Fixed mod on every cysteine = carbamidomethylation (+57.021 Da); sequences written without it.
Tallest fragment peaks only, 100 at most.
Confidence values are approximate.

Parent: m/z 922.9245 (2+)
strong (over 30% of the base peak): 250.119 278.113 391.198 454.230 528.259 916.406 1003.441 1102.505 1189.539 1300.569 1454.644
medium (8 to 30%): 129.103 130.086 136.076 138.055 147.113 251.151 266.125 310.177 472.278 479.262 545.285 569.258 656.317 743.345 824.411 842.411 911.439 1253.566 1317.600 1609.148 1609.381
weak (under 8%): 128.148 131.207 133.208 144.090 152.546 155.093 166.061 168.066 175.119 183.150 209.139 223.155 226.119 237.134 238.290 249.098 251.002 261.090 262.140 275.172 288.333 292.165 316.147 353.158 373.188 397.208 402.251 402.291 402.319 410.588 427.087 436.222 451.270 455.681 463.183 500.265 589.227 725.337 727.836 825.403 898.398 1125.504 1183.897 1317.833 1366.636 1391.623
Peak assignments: 129.103 is y1-H2O | 130.086 is y1-NH3 | 136.076 is imm Y | 147.113 is y1 | 223.155 is int IH-CO | 250.119 is a2 | 251.151 is int IH | 261.090 is b2-NH3 | 266.125 is int HQ | 278.113 is b2 | 292.165 is y2-H2O | 310.177 is y2 | 353.158 is int HQS | 373.188 is b3-H2O | 391.198 is b3 | 397.208 is y3 | 436.222 is y4-H2O | 454.230 is y4 | 463.183 is int PSYD | 500.265 is a4 | 528.259 is b4 | 569.258 is y5 | 656.317 is b5 | 725.337 is b6-H2O | 727.836 is y13++ | 743.345 is b6 | 824.411 is b7-H2O | 842.411 is b7 | 898.398 is y8-H2O | 911.439 is b8-H2O | 916.406 is y8 | 1003.441 is y9 | 1102.505 is y10 | 1189.539 is y11 | 1300.569 is y12-NH3 | 1317.600 is y12 | 1391.623 is b12 | 1454.644 is y13
Peptide call: NYIHQSVSPSYDGSYK
P(correct): 99%
Modifications: none
Monoisotopic mass: 1843.8377 Da
Backbone bonds with an ion: 12 of 15
Organism: Schistosoma mansoni
Measured neutral mass: 1843.834 Da
Stretches of unproven order: N1-Y2, P9-Y11

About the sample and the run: Taxonomy: Schistosoma mansoni. Conditions of this sample: material: esophageal fragment; time: adult, 45 days after mouse infection. Enzymatic digestion was performed using trypsin.